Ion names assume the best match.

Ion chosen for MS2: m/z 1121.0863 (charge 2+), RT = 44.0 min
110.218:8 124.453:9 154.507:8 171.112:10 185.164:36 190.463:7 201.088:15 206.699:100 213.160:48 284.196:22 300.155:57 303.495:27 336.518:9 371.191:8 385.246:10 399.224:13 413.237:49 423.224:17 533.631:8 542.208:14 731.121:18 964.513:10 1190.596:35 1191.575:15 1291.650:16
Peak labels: 171.112 internal VA, 185.164 a2, 201.088 internal AE, 213.160 b2, 284.196 b3, 300.155 internal VAE, 371.191 internal AEVA, 385.246 a4, 399.224 internal VAEV, 413.237 b4, 423.224 y3, 542.208 internal PEADE, 1190.596 y10, 1291.650 y11
Candidate sequences:
* IVAEVANGPVTPEADEILFEK [probable, 90%]
Calculated monoisotopic mass: 2240.1576 Da
Precursor mass error: +0.2 ppm
Explained intensity: 62%
Bond coverage: 6 of 20
Source protein: Glutamate dehydrogenase (gdhA, P80319)
Position in protein: 314-334
Organism: Pyrococcus furiosus
Observed mass: 2240.158 Da
Order not shown by the fragments: I1-V2, V5-V10, P12-L18, F19-K21

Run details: Derived from Pyrococcus furiosus. Enzymatic digestion was performed using trypsin. Analysis was carried out on Q Exactive HF.